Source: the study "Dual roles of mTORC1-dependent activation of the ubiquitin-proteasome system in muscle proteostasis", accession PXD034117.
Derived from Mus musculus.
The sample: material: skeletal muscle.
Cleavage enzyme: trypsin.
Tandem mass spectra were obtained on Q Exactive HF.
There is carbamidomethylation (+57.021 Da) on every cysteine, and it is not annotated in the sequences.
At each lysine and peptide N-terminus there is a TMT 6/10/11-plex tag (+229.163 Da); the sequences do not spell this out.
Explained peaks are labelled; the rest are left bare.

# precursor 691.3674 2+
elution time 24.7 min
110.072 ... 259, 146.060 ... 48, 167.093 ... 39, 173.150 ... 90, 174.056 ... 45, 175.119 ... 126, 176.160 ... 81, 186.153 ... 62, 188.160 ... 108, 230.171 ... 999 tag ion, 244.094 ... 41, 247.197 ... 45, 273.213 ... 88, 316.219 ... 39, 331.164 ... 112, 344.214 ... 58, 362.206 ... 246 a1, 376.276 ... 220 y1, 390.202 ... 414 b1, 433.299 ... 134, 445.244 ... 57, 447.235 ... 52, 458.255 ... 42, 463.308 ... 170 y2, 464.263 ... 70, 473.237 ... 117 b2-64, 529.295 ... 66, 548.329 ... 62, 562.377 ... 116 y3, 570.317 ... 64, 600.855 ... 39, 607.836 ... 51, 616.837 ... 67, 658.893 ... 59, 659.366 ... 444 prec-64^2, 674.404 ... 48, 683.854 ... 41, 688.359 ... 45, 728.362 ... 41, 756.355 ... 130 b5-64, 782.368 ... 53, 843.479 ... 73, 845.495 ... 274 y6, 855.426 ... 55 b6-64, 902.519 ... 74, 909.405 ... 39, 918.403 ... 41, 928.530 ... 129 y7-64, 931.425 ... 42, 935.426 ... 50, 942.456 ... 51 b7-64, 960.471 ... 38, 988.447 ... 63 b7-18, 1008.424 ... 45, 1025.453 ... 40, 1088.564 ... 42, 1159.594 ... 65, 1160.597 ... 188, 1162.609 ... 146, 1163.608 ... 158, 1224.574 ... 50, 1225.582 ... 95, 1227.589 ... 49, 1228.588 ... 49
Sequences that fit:
  CM[Oxidation]PGEVSK - firm, 99%
Mods: oxidation on M2
Chemical formula: C52[13C]8H102N12[15N]2O18S2
Calculated mass: 1380.7147 Da
Explained intensity: 49%
Cleavages seen: 5 of 7
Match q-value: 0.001
Protein's organism: Mus musculus
Measured neutral mass: 1380.720 Da
Stretches of unproven order: P3-E5